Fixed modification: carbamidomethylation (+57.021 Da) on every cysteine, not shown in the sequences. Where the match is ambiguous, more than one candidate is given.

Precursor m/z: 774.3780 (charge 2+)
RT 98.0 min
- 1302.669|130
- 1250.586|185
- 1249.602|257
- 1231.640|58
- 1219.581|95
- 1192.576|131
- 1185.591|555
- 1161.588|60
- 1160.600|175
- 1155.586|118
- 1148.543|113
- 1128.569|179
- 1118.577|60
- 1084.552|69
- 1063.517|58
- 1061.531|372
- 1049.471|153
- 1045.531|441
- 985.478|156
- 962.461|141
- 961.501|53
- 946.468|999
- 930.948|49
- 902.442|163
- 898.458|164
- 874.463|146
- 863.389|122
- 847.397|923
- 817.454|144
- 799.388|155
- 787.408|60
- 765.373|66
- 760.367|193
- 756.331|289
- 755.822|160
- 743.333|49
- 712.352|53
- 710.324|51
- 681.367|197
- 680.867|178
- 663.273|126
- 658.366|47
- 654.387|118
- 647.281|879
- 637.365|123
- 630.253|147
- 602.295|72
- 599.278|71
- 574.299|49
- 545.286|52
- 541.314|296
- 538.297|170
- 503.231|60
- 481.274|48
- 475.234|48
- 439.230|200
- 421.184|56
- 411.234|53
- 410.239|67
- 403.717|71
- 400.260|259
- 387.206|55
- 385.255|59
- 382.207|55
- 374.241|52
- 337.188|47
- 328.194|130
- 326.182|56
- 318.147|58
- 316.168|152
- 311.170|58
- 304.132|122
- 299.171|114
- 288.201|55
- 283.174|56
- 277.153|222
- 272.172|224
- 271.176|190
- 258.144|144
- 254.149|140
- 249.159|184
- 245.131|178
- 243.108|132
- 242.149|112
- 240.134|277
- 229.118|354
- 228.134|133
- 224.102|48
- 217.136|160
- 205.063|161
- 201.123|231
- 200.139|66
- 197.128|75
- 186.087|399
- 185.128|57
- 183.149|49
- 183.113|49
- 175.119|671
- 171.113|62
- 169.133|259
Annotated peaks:
- 175.119: y1+ +R
- 421.184: y3+ +MD
- 647.281: y5+ +PE
- 760.367: y6+ +L
- 847.397: y7+ +S
- 946.468: y8+ +V
- 1045.531: y9+ +V
- 1192.576: y10+ +M[Oxidation]
- 1249.602: y11+ +G
- 186.087: b3+ +GGA
- 299.171: b4+ +L
- 503.231: b6+ +GM[Oxidation]
- 602.295: b7+ +V
- 630.253: y5-NH3+
- 743.333: y6-NH3+
- 1128.569: y10-CH4SO+
- 1185.591: y11-CH4SO+
- 439.230: b6-CH4SO+
- 538.297: b7-CH4SO+
- 637.365: b8-CH4SO+
- 271.176: a4+
- 475.234: a6+
- 574.299: a7+
- 765.373: precursor-H2O++
- 242.149: internal GAL
- 304.132: internal GM[Oxidation]V
- 318.147: internal LGM[Oxidation]
Proposed peptide: GGALGM[Oxidation]VVSLPEMDR (secure)
Chemical formula: C64H110N18O22S2
Precursor mass error: -4.5 ppm
Share of listed intensity explained: 44%
Bonds covered: 10 of 14
From protein: ATP-dependent zinc metalloprotease FtsH (ftsH, Q5LNU8)
Residues: 444-458
Neutral mass: 1546.741 Da

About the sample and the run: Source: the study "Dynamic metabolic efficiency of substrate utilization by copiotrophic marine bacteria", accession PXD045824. The study covers Alteromonas macleodii and Ruegeria pomeroyi DSS-3. Sample conditions: strain: DSS-3; material: cells; medium: acetate. Proteins were subjected to digestion with trypsin. Data were collected on Orbitrap Fusion.